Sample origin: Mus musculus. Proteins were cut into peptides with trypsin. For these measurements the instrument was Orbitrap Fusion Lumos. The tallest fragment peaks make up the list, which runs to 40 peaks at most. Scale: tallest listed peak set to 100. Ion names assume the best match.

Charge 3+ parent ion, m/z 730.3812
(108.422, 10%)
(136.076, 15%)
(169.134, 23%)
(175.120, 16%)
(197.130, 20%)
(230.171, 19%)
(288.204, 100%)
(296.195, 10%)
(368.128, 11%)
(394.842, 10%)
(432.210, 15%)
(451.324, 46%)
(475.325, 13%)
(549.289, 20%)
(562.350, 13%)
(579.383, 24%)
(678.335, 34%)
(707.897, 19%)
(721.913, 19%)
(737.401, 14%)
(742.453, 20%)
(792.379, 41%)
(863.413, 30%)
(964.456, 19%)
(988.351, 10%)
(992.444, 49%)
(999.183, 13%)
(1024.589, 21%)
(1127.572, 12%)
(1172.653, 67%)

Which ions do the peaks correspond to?
y1 at 451.324; y2 at 579.383; y3 at 742.453; b2 at 549.289; b3 at 678.335; b4 at 792.379; b5 at 863.413; b6 at 992.444; y2-NH3 at 562.350; imm Y at 136.076

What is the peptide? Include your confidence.
[TMTpro]-EDENAEPVGTTYQK[TMTpro] (prob. 99%)

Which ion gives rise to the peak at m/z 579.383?
The annotation at m/z 579.383 is y2, which stands for the last 2 residues (QK), charge 1+.